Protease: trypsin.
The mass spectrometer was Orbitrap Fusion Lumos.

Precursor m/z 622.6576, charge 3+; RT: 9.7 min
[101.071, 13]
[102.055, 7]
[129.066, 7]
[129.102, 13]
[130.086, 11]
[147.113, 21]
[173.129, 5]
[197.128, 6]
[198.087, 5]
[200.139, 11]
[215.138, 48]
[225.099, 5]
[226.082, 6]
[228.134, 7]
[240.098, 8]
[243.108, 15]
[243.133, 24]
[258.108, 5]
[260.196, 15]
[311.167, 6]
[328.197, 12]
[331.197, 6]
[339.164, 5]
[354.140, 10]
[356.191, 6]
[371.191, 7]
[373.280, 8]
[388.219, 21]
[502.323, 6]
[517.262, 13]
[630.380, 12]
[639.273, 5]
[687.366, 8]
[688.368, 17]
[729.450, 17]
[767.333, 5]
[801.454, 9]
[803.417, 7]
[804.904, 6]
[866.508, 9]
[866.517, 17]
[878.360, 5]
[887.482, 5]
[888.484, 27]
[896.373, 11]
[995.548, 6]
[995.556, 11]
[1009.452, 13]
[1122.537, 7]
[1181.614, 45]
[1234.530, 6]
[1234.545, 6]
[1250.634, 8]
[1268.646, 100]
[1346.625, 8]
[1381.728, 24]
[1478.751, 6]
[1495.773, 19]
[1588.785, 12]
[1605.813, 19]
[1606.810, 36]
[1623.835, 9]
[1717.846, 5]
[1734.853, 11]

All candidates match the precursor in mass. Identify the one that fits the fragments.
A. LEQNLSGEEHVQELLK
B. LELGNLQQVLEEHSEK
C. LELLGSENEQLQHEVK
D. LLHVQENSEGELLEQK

The answer is LEQNLSGEEHVQELLK, option A.

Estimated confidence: 99%
Annotation: 147.113 y1 | 260.196 y2 | 373.280 y3 | 502.323 y4 | 630.380 y5 | 729.450 y6 | 866.508 y7 | 995.548 y8 | 1181.614 y10 | 1268.646 y11 | 1381.728 y12 | 1495.773 y13 | 1623.835 y14 | 243.133 b2 | 371.191 b3 | 129.102 y1-H2O | 130.086 y1-NH3 | 1250.634 y11-H2O | 1478.751 y13-NH3 | 1605.813 y14-H2O | 1606.810 y14-NH3 | 803.417 y14-H2O 2+ | 1734.853 y15-H2O | 1346.625 b12-H2O | 215.138 a2 | 200.139 NL-CO internal | 228.134 NL internal | 240.098 EQ-H2O internal | 243.108 QN internal | 258.108 EQ internal | 356.191 QNL internal | 101.071 imm(Q) | 102.055 imm(E)